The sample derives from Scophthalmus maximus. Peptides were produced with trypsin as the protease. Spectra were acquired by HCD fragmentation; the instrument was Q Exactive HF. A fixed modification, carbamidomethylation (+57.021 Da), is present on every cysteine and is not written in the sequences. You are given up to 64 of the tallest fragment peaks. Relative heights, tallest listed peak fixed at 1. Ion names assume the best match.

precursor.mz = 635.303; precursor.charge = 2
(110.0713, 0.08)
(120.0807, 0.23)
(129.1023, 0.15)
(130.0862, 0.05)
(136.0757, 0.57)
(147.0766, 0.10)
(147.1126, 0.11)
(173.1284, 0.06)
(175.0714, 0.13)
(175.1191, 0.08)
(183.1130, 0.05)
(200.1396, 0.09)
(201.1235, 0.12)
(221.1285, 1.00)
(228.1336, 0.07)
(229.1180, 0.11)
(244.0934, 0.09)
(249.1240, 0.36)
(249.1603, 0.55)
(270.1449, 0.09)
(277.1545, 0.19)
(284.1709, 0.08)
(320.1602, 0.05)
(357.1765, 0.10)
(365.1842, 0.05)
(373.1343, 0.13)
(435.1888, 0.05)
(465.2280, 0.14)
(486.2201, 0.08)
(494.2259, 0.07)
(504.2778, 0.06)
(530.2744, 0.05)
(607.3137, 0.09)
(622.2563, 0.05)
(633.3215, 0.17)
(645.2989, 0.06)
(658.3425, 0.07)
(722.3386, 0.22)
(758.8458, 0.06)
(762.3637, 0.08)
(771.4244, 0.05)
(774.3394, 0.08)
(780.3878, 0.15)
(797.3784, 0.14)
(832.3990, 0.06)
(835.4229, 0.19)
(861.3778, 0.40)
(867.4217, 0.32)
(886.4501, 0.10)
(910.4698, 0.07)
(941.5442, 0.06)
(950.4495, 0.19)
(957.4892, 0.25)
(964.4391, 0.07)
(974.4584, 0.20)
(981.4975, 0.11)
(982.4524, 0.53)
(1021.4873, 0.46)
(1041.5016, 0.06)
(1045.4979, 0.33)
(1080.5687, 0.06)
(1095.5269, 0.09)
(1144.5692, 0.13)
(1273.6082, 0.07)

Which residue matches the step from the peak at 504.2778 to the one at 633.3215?
The residue mass of glutamate (E) is 129.0426, which matches the gap of 129.0437.

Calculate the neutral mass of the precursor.
Computed: 1268.591 Da. Method: (m/z − 1.00728) × 2.

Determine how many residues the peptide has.
The peptide has 11 residues.

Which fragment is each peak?
  175.12 y1 +R
  504.28 y4 +DTL
  633.32 y5 +E
  780.39 y6 +F
  867.42 y7 +S
  982.45 y8 +D
  1095.53 y9 +L
  175.07 b2 +SS
  964.44 y8-H2O
  270.14 b3-H2O
  147.08 a2
  120.08 immonium F

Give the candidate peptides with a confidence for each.
SSLDSFEDTLR
Chance of being right: 0.99
Likely interfering peptide: LYLDQEVALSEDM(ox)VHK (3+, m/z 635.98): y1 147.11, b2 277.15, y2 284.17, y4 530.27, y5 645.30, b6 762.36, y7 861.38, y8 974.46, y9 1045.50, y10 1144.57, y11 1273.61